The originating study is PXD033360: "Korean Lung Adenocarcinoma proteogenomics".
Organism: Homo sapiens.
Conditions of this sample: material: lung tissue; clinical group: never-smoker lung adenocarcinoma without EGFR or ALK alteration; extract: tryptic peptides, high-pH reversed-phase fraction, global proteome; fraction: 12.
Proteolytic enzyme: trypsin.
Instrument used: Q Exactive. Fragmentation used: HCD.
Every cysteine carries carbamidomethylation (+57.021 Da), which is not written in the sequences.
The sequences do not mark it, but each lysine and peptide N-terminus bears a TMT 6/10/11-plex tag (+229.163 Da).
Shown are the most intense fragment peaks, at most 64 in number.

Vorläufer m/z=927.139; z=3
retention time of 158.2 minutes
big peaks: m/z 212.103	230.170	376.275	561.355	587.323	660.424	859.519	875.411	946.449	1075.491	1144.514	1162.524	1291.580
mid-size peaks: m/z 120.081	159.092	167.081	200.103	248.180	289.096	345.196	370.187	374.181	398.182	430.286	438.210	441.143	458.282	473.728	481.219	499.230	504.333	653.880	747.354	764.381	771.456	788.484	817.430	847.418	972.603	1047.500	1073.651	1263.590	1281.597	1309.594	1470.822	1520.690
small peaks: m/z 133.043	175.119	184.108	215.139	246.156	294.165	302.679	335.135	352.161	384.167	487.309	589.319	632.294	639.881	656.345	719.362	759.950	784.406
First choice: DIECQAESFPNWTLAQVGQK [high]
Mods: only the fixed ones
Calculated monoisotopic mass: 2778.4053 Da
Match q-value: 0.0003
Protein match: Mucin-5B (MUC5B, Q9HC84)
Position in protein: 1546-1565
Organism: Homo sapiens
Neutral mass: 2778.395 Da
Stretches of unproven order: P10-N11
Peak identities: immonium F (120.081) | immonium C(cam) (133.043) | immonium W (159.092) | internal PN-CO (184.108) | internal QA (200.103) | internal PN (212.103) | internal TL (215.139) | intact tag (230.170) | internal CQ (289.096) | b1 (345.196) | y1 (376.275) | internal PNW (398.182) | a2 (430.286) | b2 (458.282) | y2-NH3 (487.309) | internal PNWT (499.230) | y2 (504.333) | y3 (561.355) | b3 (587.323) | y4 (660.424) | a4 (719.362) | b4 (747.354) | y5-NH3 (771.456) | y5 (788.484) | a5 (847.418) | y6 (859.519) | b5 (875.411) | b6 (946.449) | y7 (972.603) | a7 (1047.500) | y8 (1073.651) | b7 (1075.491) | b8-H2O (1144.514) | b8 (1162.524) | a9 (1281.597) | b9-H2O (1291.580) | b9 (1309.594) | y11 (1470.822) | b11 (1520.690)